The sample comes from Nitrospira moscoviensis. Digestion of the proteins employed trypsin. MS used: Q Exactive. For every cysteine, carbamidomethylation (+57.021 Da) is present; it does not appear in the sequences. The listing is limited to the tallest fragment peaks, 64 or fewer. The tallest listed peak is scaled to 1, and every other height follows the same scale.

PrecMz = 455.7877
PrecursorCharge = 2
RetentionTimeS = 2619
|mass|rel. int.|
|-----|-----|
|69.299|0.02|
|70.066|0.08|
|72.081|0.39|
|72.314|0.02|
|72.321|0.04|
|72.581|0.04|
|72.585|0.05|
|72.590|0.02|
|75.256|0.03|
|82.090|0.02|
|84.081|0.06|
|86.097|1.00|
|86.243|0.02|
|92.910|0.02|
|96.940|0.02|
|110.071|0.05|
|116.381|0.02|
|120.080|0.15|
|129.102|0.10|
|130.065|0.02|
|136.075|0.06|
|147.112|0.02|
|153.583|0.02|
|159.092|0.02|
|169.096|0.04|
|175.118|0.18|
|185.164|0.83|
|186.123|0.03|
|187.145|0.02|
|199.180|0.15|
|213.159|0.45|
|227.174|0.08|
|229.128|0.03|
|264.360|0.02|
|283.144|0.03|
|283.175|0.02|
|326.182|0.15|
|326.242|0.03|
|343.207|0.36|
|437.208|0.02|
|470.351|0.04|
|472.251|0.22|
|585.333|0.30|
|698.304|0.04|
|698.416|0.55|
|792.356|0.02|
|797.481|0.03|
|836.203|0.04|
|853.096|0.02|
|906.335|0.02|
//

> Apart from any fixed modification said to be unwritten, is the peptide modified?
None to report.

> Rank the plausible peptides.
LVLLEPAR
Est. probability: 0.99

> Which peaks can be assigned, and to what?
70.066 imm. P, 72.081 imm. V, 86.097 imm. L/I, 169.096 int(PA), 175.118 y1, 185.164 a2, 199.180 int(LL-CO), 213.159 b2, 227.174 int(LL), 229.128 y2-NH3, 326.182 y3-NH3, 326.242 b3, 343.207 y3, 472.251 y4, 585.333 y5, 698.416 y6, 797.481 y7

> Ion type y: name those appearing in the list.
y1, y3, y4, y5, y6 and y7.

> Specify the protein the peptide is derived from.
Penicillin-binding protein 2 (mrdA, A0A0K2G8K4), residues 58 to 65.